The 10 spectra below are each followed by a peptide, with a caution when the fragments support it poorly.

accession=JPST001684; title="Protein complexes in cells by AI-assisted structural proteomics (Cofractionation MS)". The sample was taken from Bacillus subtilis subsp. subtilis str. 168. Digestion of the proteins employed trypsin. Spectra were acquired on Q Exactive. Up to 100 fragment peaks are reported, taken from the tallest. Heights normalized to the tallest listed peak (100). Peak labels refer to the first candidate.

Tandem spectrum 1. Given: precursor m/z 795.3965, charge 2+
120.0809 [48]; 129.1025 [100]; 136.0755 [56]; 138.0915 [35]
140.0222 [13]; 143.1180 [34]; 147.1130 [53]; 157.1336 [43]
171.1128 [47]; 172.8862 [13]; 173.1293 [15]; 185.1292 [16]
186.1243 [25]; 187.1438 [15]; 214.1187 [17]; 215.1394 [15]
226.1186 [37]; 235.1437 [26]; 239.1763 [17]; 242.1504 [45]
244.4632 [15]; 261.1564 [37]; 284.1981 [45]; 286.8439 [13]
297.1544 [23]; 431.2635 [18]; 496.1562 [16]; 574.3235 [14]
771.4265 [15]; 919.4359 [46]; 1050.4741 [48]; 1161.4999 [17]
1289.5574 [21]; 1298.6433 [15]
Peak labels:
| m/z | ion |
|---|---|
| 147.1130 | y1 |
| 261.1564 | y2 |
| 431.2635 | y4 |
| 574.3235 | y5 |
| 919.4359 | y8 |
| 1050.4741 | y9 |
| 171.1128 | b2 |
| 284.1981 | b3 |
| 129.1025 | y1-H2O |
| 1161.4999 | y10-NH3 |
| 1289.5574 | y11-NH3 |
| 143.1180 | a2 |
Assignment: GLIQQMTDEE[Methyl]GLNK (80%)

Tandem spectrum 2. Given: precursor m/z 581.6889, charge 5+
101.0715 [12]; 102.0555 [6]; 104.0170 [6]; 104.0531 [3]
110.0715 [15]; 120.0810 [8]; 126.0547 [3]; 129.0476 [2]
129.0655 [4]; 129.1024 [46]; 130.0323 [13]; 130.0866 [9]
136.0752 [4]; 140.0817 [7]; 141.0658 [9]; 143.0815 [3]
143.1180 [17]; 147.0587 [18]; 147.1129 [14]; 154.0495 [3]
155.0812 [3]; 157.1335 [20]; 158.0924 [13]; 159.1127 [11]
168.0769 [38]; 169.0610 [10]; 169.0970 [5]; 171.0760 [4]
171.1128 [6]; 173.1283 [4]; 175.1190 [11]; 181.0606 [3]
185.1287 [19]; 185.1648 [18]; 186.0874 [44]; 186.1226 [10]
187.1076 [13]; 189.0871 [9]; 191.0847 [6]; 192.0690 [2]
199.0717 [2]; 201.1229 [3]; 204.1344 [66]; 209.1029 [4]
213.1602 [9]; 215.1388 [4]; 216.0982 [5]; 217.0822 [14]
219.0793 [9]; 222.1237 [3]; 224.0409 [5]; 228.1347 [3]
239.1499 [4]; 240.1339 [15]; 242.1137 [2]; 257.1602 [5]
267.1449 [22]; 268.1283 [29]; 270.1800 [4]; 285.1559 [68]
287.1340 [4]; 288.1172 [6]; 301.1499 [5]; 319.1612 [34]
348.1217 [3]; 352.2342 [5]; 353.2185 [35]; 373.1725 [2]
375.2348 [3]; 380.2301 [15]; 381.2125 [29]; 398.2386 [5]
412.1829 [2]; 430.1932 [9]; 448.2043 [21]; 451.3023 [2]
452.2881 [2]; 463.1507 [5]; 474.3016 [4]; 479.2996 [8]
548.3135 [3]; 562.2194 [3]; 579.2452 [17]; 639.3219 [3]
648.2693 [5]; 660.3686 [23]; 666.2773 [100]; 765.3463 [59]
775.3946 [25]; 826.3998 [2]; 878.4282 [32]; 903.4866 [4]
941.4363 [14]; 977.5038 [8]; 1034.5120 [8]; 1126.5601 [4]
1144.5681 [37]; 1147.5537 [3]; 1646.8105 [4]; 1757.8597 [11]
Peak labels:
| m/z | ion |
|---|---|
| 175.1190 | y1 |
| 375.2348 | y3 |
| 474.3016 | y4 |
| 660.3686 | y6 |
| 775.3946 | y7 |
| 903.4866 | y8 |
| 1147.5537 | y10 |
| 1646.8105 | y14 |
| 185.1287 | b2 |
| 1757.8597 | b16 |
| 158.0924 | y1-NH3 |
| 353.2185 | b4-H2O |
| 157.1335 | a2 |
| 101.0715 | immonium Q |
| 102.0555 | immonium E |
| 110.0715 | immonium H |
| 136.0752 | immonium Y |
Assignment: IAVSEAC[+71.0371]TNAVQHAYKEDKN[+0.9840]GEVSIR (90%)

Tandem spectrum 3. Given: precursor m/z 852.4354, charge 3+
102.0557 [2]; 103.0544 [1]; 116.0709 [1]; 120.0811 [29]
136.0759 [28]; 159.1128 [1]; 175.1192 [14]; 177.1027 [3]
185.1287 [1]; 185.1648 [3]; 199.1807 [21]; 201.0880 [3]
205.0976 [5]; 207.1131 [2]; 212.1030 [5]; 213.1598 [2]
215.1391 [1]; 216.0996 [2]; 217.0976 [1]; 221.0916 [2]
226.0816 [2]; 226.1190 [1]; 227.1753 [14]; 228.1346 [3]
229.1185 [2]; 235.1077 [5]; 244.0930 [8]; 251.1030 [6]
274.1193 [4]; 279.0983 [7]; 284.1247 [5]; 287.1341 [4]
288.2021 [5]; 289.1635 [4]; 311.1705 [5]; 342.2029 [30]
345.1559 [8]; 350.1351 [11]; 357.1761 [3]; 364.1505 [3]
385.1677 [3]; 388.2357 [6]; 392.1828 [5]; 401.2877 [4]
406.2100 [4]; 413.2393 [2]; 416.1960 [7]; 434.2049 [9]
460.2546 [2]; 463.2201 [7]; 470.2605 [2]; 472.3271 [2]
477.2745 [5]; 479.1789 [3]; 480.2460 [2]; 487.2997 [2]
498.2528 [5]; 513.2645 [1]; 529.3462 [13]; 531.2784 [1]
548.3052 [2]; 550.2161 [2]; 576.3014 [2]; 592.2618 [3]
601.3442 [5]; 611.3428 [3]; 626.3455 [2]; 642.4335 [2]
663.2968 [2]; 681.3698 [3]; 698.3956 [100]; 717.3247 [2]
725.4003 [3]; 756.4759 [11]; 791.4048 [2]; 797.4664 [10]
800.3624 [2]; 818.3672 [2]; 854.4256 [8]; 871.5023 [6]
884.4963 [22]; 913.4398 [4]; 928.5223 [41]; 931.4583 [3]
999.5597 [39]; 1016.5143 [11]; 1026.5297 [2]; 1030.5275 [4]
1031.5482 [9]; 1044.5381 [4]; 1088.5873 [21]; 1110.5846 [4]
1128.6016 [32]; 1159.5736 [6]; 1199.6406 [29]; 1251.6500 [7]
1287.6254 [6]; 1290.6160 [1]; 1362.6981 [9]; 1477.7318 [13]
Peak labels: -
Assignment: unidentified

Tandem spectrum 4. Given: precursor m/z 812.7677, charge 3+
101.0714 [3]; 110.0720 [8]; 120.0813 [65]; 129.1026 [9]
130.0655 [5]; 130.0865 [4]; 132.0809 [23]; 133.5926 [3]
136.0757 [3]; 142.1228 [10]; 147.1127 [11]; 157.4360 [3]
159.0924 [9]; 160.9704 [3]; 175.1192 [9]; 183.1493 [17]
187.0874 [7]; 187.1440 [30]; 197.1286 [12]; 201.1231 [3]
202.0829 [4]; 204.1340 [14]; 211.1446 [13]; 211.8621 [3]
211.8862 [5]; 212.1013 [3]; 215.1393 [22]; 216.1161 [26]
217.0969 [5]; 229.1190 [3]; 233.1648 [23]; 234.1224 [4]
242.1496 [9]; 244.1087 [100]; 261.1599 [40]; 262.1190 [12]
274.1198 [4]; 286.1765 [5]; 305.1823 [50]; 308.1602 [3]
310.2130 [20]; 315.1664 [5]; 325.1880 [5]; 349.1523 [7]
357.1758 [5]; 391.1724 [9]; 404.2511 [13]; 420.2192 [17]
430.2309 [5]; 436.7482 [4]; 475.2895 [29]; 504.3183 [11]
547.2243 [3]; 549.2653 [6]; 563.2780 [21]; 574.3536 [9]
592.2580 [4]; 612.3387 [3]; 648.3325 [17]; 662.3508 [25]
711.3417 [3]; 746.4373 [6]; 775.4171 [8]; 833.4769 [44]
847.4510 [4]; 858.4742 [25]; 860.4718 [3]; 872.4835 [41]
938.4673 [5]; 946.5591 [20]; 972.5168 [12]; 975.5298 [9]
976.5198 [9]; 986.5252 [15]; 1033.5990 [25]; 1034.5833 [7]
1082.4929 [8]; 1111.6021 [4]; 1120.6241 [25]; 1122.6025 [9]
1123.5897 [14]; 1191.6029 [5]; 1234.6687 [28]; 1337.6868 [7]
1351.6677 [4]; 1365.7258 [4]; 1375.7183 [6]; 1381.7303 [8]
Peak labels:
| m/z | ion |
|---|---|
| 175.1192 | y1 |
| 420.2192 | y4 |
| 563.2780 | y5 |
| 662.3508 | y6 |
| 872.4835 | y8 |
| 436.7482 | y8(2+) |
| 986.5252 | y9 |
| 1375.7183 | y12 |
| 215.1393 | b2 |
| 1337.6868 | b12 |
| 197.1286 | b2-H2O |
| 310.2130 | b3-H2O |
| 1122.6025 | b21-H2O(2+) |
| 187.1440 | a2 |
| 286.1765 | int(TLA) |
| 325.1880 | int(INP) |
| 711.3417 | int(PSHLEF) |
| 110.0720 | immonium H |
| 120.0813 | immonium F |
Assignment: ITLANNPSHLEFINPIVE[Methyl]GSTR (40%)

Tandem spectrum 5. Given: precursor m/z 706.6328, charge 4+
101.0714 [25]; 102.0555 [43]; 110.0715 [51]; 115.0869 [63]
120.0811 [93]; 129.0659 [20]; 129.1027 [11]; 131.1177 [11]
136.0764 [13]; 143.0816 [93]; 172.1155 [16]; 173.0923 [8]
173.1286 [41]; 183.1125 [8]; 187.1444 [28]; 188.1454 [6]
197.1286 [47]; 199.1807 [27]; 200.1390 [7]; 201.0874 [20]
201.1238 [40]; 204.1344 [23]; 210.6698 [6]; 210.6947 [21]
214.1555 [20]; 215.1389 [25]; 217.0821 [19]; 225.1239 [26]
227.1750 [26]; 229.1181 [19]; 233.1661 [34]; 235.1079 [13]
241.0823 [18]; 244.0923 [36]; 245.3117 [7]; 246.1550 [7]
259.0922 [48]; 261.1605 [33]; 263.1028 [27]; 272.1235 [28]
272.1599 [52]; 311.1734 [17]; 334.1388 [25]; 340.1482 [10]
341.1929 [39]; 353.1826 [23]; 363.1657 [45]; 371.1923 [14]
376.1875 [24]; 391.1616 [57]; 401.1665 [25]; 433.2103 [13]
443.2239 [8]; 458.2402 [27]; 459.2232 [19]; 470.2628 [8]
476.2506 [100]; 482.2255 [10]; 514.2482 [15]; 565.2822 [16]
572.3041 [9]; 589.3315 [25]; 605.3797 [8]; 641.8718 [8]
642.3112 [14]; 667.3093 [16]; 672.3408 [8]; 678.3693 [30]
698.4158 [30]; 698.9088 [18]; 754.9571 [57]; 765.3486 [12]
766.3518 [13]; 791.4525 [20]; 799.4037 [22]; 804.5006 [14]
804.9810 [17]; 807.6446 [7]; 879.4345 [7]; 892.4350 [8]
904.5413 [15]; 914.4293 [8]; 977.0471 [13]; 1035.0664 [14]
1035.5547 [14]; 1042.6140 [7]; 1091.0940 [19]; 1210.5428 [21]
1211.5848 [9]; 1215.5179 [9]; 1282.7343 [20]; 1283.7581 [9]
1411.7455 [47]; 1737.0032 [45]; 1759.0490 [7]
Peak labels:
| m/z | ion |
|---|---|
| 204.1344 | y2 |
| 341.1929 | y3 |
| 565.2822 | y5 |
| 678.3693 | y6 |
| 791.4525 | y7 |
| 904.5413 | y8 |
| 1282.7343 | y11 |
| 641.8718 | y11(2+) |
| 698.4158 | y12(2+) |
| 754.9571 | y13(2+) |
| 804.5006 | y14(2+) |
| 1737.0032 | y15 |
| 977.0471 | y17(2+) |
| 1091.0940 | y19(2+) |
| 143.0816 | b2 |
| 272.1235 | b3 |
| 401.1665 | b4 |
| 514.2482 | b5 |
| 642.3112 | b6 |
| 129.1027 | y1-H2O |
| 115.0869 | a2 |
| 353.1826 | int(ELQ-H2O) |
| 371.1923 | int(ELQ) |
| 470.2628 | int(LQID) |
| 101.0714 | immonium Q |
| 102.0555 | immonium E |
| 110.0715 | immonium H |
Assignment: AAEELQIDSEEVLILQHLILSHHGK via the M+1 peak (99%)
Molecular formula: C125H204N34O40; Matched intensity: 34%

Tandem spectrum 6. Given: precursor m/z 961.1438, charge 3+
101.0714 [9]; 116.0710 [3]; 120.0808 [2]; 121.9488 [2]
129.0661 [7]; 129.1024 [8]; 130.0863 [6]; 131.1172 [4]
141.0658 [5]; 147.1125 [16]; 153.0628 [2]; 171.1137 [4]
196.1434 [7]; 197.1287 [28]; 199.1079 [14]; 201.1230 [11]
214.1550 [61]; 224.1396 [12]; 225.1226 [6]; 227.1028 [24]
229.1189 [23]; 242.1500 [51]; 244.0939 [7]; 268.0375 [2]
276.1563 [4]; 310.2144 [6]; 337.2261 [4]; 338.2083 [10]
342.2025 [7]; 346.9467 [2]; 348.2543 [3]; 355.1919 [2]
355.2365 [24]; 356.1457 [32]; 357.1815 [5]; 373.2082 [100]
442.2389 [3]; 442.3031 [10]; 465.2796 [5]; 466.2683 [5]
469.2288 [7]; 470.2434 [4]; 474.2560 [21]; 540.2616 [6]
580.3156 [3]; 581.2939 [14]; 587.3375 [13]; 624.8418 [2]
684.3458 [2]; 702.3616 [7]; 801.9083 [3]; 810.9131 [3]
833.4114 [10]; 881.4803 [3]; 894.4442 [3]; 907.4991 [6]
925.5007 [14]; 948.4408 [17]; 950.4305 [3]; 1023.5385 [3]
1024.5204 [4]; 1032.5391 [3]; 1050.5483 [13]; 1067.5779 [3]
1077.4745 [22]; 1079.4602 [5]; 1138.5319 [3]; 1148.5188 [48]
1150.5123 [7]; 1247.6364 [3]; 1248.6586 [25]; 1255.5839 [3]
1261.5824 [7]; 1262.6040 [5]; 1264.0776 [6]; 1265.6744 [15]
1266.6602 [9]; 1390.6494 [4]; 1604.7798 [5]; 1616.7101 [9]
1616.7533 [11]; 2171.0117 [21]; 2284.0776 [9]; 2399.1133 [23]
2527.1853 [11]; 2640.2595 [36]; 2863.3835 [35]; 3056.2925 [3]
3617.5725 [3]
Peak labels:
| m/z | ion |
|---|---|
| 147.1125 | y1 |
| 276.1563 | y2 |
| 373.2082 | y3 |
| 474.2560 | y4 |
| 587.3375 | y5 |
| 702.3616 | y6 |
| 833.4114 | y7 |
| 948.4408 | y8 |
| 1077.4745 | y9 |
| 1148.5188 | y10 |
| 1261.5824 | y11 |
| 1390.6494 | y12 |
| 1616.7533 | y14 |
| 2171.0117 | y19 |
| 2284.0776 | y20 |
| 2399.1133 | y21 |
| 2527.1853 | y22 |
| 1264.0776 | y22(2+) |
| 2640.2595 | y23 |
| 242.1500 | b2 |
| 355.2365 | b3 |
| 1067.5779 | b9 |
| 1265.6744 | b11 |
| 810.9131 | b14(2+) |
| 129.1024 | y1-H2O |
| 130.0863 | y1-NH3 |
| 355.1919 | y3-H2O |
| 229.1189 | y4-NH3(2+) |
| 684.3458 | y6-H2O |
| 1255.5839 | y22-NH3(2+) |
| 224.1396 | b2-H2O |
| 225.1226 | b2-NH3 |
| 337.2261 | b3-H2O |
| 338.2083 | b3-NH3 |
| 465.2796 | b4-H2O |
| 466.2683 | b4-NH3 |
| 580.3156 | b5-H2O |
| 581.2939 | b5-NH3 |
| 907.4991 | b8-NH3 |
| 1050.5483 | b9-NH3 |
| 1248.6586 | b11-NH3 |
| 624.8418 | b11-NH3(2+) |
| 801.9083 | b14-H2O(2+) |
| 101.0714 | a1 |
| 214.1550 | a2 |
| 171.1137 | int(LG) |
| 199.1079 | int(PT) |
| 227.1028 | int(PE) |
| 244.0939 | int(QD) |
| 356.1457 | int(PEE) |
| 442.2389 | int(DLGR) |
| 469.2288 | int(PEEI) |
| 540.2616 | int(PEEIA) |
Assignment: QLLQDLGRE[Methyl]PTPEEIAEDMDLTPEK (80%); else QLLQDLGR[Methyl]EPTPEEIAEDMDLTPEK (10%)

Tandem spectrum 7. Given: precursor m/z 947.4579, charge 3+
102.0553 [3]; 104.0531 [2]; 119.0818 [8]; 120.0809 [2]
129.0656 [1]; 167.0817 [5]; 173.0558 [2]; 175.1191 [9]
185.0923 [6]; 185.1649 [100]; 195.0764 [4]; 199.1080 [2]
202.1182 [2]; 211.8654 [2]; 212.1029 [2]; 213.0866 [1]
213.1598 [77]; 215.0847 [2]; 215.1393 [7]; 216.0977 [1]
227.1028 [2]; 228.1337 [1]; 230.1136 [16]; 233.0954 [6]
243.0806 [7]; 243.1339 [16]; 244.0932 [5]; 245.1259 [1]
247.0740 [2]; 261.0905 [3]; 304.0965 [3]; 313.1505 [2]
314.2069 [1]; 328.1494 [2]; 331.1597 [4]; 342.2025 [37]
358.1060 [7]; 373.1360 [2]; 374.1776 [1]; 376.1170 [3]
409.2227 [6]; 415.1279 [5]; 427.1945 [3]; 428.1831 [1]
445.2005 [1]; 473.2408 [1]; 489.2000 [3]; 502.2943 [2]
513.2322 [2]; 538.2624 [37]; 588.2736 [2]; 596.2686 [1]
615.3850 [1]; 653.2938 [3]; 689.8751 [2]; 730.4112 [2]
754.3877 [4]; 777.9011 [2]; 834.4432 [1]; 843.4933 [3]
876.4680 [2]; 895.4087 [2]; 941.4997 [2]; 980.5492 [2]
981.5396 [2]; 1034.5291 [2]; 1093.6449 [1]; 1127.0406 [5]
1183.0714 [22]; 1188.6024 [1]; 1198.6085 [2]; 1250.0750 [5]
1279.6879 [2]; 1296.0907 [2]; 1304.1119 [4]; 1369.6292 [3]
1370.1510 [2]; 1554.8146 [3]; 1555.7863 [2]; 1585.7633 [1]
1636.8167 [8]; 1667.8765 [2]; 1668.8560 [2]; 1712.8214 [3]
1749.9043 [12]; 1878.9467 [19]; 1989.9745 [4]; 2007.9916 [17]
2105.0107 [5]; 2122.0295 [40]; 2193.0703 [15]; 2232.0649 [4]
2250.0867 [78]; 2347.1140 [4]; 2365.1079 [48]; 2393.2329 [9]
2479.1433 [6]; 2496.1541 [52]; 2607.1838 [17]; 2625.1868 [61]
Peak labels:
| m/z | ion |
|---|---|
| 175.1191 | y1 |
| 409.2227 | y3 |
| 538.2624 | y4 |
| 653.2938 | y5 |
| 895.4087 | y7 |
| 689.8751 | y11(2+) |
| 754.3877 | y12(2+) |
| 1636.8167 | y13 |
| 1749.9043 | y14 |
| 1878.9467 | y15 |
| 2007.9916 | y16 |
| 2122.0295 | y17 |
| 2193.0703 | y18 |
| 2250.0867 | y19 |
| 2365.1079 | y20 |
| 1183.0714 | y20(2+) |
| 2496.1541 | y21 |
| 2625.1868 | y22 |
| 213.1598 | b2 |
| 342.2025 | b3 |
| 473.2408 | b4 |
| 588.2736 | b5 |
| 245.1259 | y2-NH3 |
| 1989.9745 | y16-H2O |
| 2105.0107 | y17-NH3 |
| 2232.0649 | y19-H2O |
| 2347.1140 | y20-H2O |
| 2479.1433 | y21-NH3 |
| 2607.1838 | y22-H2O |
| 1304.1119 | y22-H2O(2+) |
| 185.1649 | a2 |
| 314.2069 | a3 |
| 129.0656 | int(GA) |
| 173.0558 | int(DG) |
| 215.1393 | int(TI) |
| 216.0977 | int(NE-CO) |
| 233.0954 | int(EM-CO) |
| 243.0806 | int(EM-H2O) |
| 243.1339 | int(LE) |
| 244.0932 | int(NE) |
| 247.0740 | int(MD) |
| 261.0905 | int(EM) |
| 304.0965 | int(MDG) |
| 358.1060 | int(EMD-H2O) |
| 373.1360 | int(NEE) |
| 374.1776 | int(LEM) |
| 376.1170 | int(EMD) |
| 489.2000 | int(LEMD) |
| 102.0553 | immonium E |
| 104.0531 | immonium M |
| 120.0809 | immonium F |
Assignment: VLEMDGANEELEETILRIEDEFSR via the M+3 peak (99%)
Molecular formula: C120H193N31O46S; Matched intensity: 85%

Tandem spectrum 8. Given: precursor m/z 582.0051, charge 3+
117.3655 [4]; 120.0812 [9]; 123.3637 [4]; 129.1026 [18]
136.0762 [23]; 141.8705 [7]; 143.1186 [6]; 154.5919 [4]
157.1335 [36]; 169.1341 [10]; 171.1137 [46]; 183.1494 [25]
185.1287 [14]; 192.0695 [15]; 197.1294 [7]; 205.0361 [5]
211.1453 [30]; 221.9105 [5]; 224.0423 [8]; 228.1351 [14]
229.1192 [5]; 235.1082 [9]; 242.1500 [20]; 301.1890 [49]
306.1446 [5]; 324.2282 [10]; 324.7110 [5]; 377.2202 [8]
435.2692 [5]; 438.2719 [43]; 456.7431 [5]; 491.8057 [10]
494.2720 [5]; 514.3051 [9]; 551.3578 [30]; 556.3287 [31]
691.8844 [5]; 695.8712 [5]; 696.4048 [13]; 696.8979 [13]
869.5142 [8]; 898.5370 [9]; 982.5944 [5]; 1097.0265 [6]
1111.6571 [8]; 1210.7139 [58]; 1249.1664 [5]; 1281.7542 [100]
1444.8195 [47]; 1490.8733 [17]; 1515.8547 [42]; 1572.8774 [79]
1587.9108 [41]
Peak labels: -
Assignment: not identified

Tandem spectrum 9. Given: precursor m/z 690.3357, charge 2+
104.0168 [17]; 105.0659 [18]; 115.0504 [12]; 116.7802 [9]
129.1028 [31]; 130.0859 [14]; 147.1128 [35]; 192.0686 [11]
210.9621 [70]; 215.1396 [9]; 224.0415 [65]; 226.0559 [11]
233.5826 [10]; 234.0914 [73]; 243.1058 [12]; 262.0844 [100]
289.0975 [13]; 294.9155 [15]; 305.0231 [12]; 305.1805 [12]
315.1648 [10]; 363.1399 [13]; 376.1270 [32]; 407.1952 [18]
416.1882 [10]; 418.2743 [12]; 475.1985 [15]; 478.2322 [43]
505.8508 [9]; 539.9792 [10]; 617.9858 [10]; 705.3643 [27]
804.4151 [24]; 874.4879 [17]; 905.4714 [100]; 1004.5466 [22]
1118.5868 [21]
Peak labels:
| m/z | ion |
|---|---|
| 147.1128 | y1 |
| 407.1952 | y3 |
| 478.2322 | y4 |
| 705.3643 | y6 |
| 804.4151 | y7 |
| 905.4714 | y8 |
| 1004.5466 | y9 |
| 1118.5868 | y10 |
| 262.0844 | b2 |
| 376.1270 | b3 |
| 475.1985 | b4 |
| 129.1028 | y1-H2O |
| 130.0859 | y1-NH3 |
| 234.0914 | a2 |
| 289.0975 | int(C[+71.0371]N) |
| 315.1648 | int(NVT) |
Assignment: SC[+71.0371]NVTVNLAMEK (90%)

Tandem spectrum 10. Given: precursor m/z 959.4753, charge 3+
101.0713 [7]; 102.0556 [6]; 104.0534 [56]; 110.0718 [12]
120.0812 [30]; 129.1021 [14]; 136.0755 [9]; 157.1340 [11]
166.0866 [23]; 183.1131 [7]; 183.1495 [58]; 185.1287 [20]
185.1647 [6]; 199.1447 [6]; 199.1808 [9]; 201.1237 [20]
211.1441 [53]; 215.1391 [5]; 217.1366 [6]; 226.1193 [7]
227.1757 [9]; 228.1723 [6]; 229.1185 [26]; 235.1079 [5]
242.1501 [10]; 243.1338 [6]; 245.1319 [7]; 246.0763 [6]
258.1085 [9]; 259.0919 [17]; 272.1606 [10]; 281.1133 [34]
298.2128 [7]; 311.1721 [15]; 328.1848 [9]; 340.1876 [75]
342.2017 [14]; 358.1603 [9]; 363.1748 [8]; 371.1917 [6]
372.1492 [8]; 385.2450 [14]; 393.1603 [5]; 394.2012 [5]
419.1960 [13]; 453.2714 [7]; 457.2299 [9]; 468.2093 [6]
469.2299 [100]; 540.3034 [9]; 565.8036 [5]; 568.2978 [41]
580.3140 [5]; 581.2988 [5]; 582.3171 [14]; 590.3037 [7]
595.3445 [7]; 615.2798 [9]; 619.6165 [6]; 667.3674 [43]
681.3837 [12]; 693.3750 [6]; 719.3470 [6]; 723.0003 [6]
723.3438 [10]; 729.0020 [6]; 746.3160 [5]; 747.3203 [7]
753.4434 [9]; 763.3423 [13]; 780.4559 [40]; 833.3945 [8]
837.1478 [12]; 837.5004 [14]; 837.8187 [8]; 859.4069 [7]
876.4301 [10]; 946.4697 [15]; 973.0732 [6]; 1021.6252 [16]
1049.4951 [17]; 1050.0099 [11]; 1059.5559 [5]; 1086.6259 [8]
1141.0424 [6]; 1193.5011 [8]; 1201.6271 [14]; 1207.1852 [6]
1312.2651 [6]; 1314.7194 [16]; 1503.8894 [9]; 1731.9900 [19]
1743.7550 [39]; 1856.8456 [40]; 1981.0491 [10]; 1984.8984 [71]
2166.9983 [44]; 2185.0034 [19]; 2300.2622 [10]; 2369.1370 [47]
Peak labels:
| m/z | ion |
|---|---|
| 166.0866 | y1 |
| 281.1133 | y2 |
| 394.2012 | y3 |
| 215.1391 | b2 |
| 580.3140 | b5 |
| 1743.7550 | b15 |
| 1856.8456 | b16 |
| 1984.8984 | b17 |
| 1049.4951 | b18(2+) |
| 2185.0034 | b19 |
| 2369.1370 | b21 |
| 1314.7194 | y12-H2O |
| 763.3423 | b13-H2O(2+) |
| 2166.9983 | b19-H2O |
| 1141.0424 | b20-NH3(2+) |
| 272.1606 | int(SLA) |
| 298.2128 | int(LAL) |
| 342.2017 | int(LID) |
| 385.2450 | int(ISLA) |
| 101.0713 | immonium Q |
| 102.0556 | immonium E |
| 104.0534 | immonium M |
| 110.0718 | immonium H |
| 120.0812 | immonium F |
Assignment: ITHLDDEMMDKVDEALQISLALIDF via the M+1 peak (90%)
Molecular formula: C126H203N29O43S2; Matched intensity: 34%